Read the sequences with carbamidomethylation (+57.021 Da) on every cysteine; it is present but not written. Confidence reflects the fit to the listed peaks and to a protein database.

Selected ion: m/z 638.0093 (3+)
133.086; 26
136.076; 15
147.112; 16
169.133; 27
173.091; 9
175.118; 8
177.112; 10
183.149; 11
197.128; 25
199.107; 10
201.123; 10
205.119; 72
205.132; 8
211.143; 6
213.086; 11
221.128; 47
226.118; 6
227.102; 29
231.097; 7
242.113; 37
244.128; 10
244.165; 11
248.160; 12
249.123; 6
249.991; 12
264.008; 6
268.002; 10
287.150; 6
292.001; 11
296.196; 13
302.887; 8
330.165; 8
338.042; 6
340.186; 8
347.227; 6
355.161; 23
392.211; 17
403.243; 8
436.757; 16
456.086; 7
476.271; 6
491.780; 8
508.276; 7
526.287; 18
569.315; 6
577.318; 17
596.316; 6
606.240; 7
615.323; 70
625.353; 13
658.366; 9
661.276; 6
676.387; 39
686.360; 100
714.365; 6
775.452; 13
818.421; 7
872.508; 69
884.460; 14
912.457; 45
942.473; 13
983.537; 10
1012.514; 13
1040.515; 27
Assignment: FRVPDAPEQPVVTEVTK
Confidence in the match: 99%
Modifications: none | Molecular formula: C86H138N22O27 | Calculated monoisotopic mass: 1911.0102 Da | Precursor mass error: -2.1 ppm | Explained intensity: 64% | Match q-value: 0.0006 | Source protein: Titin (Ttn, A2ASS6) | Position in protein: 18798-18814 | Precursor neutral mass: 1911.006 Da | Order not fixed by the main ion series: F1-V3, P4-D5
Peak annotations: y(1) (147.112) | y(2) (248.160) | y(3) (347.227) | y(4) (476.271) | y(5) (577.318) | y(6) (676.387) | y(7) (775.452) | y(8) (872.508) | y(8)++ (436.757) | b(3) (403.243) | b(5) (615.323) | b(6) (686.360) | b(7)++ (392.211) | b(8) (912.457) | b(9) (1040.515) | y(9)-NH3 (983.537) | y(9)-H2O++ (491.780) | b(2)-NH3 (287.150) | a(6) (658.366) | a(8) (884.460) | a(9) (1012.514) | internal VP-CO (169.133) | internal VP (197.128) | internal PE-CO (199.107) | internal VT (201.123) | internal PD (213.086) | internal QP (226.118) | internal PE (227.102) | internal TE (231.097) | internal PVV (296.196) | internal VTE (330.165) | internal PEQ (355.161) | internal PVVTE (526.287) | internal PVVTEV (625.353)

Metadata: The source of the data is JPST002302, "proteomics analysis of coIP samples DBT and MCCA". In terms of species, the sample is from Mus musculus. Sample details: genotype: wild type; treatment: IgG control pull-down. Digestion enzyme: trypsin. For these measurements the instrument was Q Exactive and fragmentation was done by HCD.